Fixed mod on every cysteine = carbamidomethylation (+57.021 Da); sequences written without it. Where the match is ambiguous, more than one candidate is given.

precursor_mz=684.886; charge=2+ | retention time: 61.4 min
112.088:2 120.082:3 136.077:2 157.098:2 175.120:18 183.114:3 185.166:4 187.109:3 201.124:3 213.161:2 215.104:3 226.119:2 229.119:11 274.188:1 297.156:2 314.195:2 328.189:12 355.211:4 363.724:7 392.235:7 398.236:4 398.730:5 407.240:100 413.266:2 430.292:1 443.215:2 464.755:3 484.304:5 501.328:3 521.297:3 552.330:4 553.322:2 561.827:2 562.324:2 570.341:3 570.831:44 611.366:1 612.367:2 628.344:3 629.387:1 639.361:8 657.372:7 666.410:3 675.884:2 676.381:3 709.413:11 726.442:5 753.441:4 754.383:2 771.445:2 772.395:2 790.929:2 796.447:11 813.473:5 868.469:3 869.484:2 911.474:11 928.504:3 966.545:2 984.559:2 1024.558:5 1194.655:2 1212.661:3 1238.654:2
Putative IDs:
* IDVLDSPQAVRR: 99%
Chemical formula: C58H101N19O19
Share of listed intensity explained: 83%
From protein: Tyrosine 3-monooxygenase (TH, P07101)
Protein positions: 497-508
Species: Homo sapiens
Observed mass: 1367.757 Da
Stretches of unproven order: V10-R11
Interpreted peaks:
| m/z | ion |
|---|---|
| 112.088 | imm. R-NH3 |
| 175.120 | y1 |
| 185.166 | int(VL-CO) |
| 187.109 | int(DV-CO) |
| 201.124 | a2 |
| 213.161 | int(VL) |
| 215.104 | int(DV) |
| 226.119 | int(PQ) |
| 229.119 | b2 |
| 297.156 | int(PQA) |
| 314.195 | y2-NH3 |
| 328.189 | b3 |
| 355.211 | y6-NH3^2 |
| 363.724 | y6^2 |
| 398.236 | y7-H2O^2 |
| 398.730 | y7-NH3^2 |
| 407.240 | y7^2 |
| 413.266 | y3-NH3 |
| 430.292 | y3 |
| 443.215 | int(DVLD) |
| 464.755 | y8^2 |
| 484.304 | y4-NH3 |
| 501.328 | y4 |
| 521.297 | y9^2 |
| 552.330 | int(PQAVR) |
| 561.827 | y10-H2O^2 |
| 562.324 | y10-H2O^2+i |
| 570.831 | y10^2 |
| 612.367 | y5-NH3 |
| 628.344 | y11^2 |
| 629.387 | y5 |
| 675.884 | precursor-H2O^2 |
| 676.381 | precursor-H2O^2+i |
| 709.413 | y6-NH3 |
| 726.442 | y6 |
| 796.447 | y7-NH3 |
| 813.473 | y7 |
| 911.474 | y8-NH3 |
| 928.504 | y8 |
| 1024.558 | y9-NH3 |
| 1194.655 | b11 |
| 1238.654 | y11-NH3 |

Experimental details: Organism(s): Homo sapiens. Acquired with HCD fragmentation.